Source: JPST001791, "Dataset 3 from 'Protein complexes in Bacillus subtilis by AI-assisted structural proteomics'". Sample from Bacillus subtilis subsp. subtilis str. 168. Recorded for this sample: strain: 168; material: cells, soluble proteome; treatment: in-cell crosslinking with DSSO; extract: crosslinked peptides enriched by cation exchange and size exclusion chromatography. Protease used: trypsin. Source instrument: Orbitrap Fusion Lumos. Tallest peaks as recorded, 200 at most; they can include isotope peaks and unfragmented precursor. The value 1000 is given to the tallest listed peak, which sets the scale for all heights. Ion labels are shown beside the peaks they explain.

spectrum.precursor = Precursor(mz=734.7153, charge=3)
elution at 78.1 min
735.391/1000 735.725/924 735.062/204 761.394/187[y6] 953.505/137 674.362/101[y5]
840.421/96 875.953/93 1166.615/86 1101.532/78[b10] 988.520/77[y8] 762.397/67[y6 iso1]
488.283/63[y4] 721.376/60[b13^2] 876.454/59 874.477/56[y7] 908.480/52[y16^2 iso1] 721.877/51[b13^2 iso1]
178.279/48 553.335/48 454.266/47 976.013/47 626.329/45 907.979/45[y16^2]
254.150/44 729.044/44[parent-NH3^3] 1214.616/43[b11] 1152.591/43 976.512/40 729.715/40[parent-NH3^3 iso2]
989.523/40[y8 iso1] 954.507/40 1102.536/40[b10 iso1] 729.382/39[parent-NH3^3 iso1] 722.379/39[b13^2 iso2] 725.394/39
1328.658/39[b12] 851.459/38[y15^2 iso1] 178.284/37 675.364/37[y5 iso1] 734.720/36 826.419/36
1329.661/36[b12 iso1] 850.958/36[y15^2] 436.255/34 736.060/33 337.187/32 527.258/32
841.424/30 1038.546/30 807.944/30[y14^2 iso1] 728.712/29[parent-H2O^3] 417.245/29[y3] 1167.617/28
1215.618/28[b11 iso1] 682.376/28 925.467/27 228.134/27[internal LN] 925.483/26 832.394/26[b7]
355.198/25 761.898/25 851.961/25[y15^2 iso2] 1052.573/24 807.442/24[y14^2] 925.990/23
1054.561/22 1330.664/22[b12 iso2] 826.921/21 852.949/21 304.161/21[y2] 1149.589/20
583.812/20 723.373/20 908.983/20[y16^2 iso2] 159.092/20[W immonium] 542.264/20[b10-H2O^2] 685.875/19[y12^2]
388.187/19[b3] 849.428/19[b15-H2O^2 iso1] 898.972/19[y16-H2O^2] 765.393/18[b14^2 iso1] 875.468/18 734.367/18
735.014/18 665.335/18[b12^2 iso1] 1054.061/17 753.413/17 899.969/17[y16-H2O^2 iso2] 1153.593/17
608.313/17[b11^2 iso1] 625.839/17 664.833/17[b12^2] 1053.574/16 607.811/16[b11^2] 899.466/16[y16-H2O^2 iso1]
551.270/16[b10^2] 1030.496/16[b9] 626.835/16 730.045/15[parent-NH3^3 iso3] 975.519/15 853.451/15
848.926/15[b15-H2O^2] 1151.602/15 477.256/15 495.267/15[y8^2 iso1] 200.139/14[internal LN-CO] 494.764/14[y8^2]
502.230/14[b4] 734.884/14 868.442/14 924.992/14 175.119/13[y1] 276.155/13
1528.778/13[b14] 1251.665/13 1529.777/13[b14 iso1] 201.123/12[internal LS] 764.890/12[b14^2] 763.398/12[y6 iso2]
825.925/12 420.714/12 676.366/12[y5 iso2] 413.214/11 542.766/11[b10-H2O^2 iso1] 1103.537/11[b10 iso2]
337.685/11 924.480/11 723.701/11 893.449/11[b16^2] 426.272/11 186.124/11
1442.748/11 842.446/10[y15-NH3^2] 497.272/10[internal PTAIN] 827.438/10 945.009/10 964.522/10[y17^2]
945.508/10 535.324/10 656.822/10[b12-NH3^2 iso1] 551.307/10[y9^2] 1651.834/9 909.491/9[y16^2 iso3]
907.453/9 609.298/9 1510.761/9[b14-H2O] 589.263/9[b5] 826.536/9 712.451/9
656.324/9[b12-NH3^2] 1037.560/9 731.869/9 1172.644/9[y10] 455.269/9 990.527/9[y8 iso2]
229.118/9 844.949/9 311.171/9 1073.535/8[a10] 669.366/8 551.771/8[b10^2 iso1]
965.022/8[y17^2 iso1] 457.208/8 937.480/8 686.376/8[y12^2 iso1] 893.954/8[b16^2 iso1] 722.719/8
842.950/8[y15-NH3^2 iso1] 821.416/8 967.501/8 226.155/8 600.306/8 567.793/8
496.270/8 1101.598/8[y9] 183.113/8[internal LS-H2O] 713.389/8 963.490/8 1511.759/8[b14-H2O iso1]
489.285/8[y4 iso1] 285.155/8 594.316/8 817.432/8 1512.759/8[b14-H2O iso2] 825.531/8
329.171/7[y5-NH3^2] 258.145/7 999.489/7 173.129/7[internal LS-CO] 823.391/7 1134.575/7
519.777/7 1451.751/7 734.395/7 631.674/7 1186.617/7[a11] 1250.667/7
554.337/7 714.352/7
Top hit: [-17.0265]-QYLNSSRPTAINLSWALER (0.99)
Theoretical neutral mass: 2201.1229 Da | Mass error: +0.5 ppm | Cleavages seen: 15 of 18 | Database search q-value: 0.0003 | Protein match: Methylthioribose-1-phosphate isomerase (mtnA, O31662) | Species: Bacillus subtilis | Precursor neutral mass: 2201.124 Da